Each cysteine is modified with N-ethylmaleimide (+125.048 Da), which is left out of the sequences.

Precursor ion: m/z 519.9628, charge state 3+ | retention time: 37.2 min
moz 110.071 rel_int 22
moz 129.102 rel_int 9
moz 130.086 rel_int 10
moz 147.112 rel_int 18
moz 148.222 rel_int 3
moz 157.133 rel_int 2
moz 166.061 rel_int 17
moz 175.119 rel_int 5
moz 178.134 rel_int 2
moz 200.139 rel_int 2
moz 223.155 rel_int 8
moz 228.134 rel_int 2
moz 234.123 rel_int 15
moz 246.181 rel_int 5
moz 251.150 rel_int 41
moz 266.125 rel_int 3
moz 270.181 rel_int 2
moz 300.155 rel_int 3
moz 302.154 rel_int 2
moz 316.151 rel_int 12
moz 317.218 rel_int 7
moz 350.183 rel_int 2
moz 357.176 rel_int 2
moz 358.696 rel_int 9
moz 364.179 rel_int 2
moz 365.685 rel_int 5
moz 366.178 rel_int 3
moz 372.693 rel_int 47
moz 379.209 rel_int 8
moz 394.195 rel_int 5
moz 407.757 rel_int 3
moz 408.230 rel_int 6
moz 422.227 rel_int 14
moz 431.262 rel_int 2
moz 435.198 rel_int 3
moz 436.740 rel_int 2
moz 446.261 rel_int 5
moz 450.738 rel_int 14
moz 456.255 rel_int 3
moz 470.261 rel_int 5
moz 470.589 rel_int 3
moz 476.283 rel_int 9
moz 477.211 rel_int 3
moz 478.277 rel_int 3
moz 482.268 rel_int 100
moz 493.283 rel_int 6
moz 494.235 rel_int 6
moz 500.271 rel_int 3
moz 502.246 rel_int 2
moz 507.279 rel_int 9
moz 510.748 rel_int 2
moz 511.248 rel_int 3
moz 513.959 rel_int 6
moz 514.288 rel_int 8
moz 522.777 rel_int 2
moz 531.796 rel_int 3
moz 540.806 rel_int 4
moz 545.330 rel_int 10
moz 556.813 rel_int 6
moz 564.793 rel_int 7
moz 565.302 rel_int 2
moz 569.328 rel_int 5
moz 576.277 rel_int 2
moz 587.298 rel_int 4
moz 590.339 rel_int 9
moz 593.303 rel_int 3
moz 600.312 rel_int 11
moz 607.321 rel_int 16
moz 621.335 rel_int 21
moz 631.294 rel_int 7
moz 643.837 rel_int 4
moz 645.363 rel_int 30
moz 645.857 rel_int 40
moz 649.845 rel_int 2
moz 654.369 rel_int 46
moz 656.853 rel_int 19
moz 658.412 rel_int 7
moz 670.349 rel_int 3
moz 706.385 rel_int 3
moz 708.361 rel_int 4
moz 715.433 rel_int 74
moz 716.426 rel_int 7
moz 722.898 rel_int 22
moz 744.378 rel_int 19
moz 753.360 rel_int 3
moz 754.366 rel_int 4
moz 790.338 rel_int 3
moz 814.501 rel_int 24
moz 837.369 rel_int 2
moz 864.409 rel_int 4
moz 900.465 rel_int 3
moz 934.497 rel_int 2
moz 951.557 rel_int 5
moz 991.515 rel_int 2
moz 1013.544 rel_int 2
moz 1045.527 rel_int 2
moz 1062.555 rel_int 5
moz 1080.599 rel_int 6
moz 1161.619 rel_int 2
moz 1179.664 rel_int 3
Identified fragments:
mz,ion
482.268,y13+++
715.433,y7
372.693,b6++
654.369,y12++
251.150,b2
645.857,y12-NH3++
645.363,y12-H2O++
814.501,y8
722.898,y13++
110.071,immonium H
621.335,b11++
656.853,b12++
744.378,b6
147.112,y1
607.321,b5
450.738,b8++
422.227,b7++
545.330,y5
130.086,y1-NH3
507.279,b9++
129.102,y1-H2O
476.283,y9++
590.339,y11++
379.209,b3
223.155,a2
514.288,prec-NH3+++
317.218,y3
658.412,y6
494.235,int. HQVE
556.813,b10++
1080.599,y10
513.959,prec-H2O+++
951.557,y9
246.181,y2
446.261,y4
540.806,y10++
478.277,b4
531.796,y10-H2O++
407.757,y8++
266.125,int. HQ
706.385,b13++
300.155,int. VEA
366.178,int. VEH
900.465,b8
1179.664,y11
1013.544,b9
200.139,int. QV-CO
228.134,int. QV
364.179,b6-NH3++
357.176,int. QVE
270.181,int. VGI
Top candidate: IHQVEHVGIVEAVK (very high, 99%)
PTMs: none
Molecular formula: C70H116N20O20
Monoisotopic mass: 1556.8675 Da
Precursor error: -0.6 ppm
Matched intensity: 78%
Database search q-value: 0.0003
Order not fixed by the main ion series: none

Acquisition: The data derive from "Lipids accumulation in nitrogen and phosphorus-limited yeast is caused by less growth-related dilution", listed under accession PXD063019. Species in the dataset: Yarrowia lipolytica and Rhodotorula toruloides. Sample details: strain: IFO0880; material: cells; method: label-free data-dependent acquisition, Orbitrap Fusion Lumos. Protein digestion was performed with trypsin. Fragmentation: HCD.